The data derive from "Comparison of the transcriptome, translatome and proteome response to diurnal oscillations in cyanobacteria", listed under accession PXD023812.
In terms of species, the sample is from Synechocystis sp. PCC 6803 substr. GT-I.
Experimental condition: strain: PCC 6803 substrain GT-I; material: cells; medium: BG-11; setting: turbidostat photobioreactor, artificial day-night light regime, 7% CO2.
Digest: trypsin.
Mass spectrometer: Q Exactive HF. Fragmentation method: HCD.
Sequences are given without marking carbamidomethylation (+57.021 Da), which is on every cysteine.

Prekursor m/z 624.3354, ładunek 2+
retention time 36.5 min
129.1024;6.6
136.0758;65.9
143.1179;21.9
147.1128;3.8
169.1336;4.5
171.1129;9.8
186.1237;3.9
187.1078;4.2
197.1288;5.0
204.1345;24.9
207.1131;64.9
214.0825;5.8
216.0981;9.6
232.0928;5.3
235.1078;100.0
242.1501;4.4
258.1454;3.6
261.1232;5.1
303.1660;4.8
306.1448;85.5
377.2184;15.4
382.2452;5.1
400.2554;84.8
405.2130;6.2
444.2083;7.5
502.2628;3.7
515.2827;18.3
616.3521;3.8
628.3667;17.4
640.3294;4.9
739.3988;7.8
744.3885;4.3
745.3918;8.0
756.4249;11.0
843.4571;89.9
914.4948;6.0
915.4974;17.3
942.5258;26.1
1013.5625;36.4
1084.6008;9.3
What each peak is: {"y1 +K": 147.11, "y2 +G": 204.13, "y4 +PV": 400.26, "y5 +D": 515.28, "y6 +L": 628.37, "y7 +Q": 756.42, "y8 +S": 843.46, "y9 +V": 942.53, "y10 +A": 1013.56, "y11 +A": 1084.60, "b2 +YA": 235.11, "b3 +A": 306.14, "b4 +V": 405.21, "y1-H2O": 129.10, "y2-H2O": 186.12, "y2-NH3": 187.11, "y4-H2O": 382.25, "y7-NH3": 739.40, "a2": 207.11, "a4": 377.22, "int. AV-CO": 143.12, "int. PV-CO": 169.13, "int. AV": 171.11, "int. PV": 197.13, "int. SQ": 216.10, "int. QL": 242.15, "int. AVS": 258.15, "int. SQLD": 444.21, "immonium Y": 136.08}
Sequences that fit: {"YAAVSQLDPVGK": "99%"}
Modifications: none
Chemical formula: C56H90N14O18
Calculated monoisotopic mass: 1246.6558 Da
Share of listed intensity explained: 92%
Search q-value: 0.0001
Species: Synechocystis sp.
Looks chimeric with: SSGVGLEITPER, 2+, precursor 622.83. Ions: b3 232.09, y4 502.26, y6 744.39, y8 914.49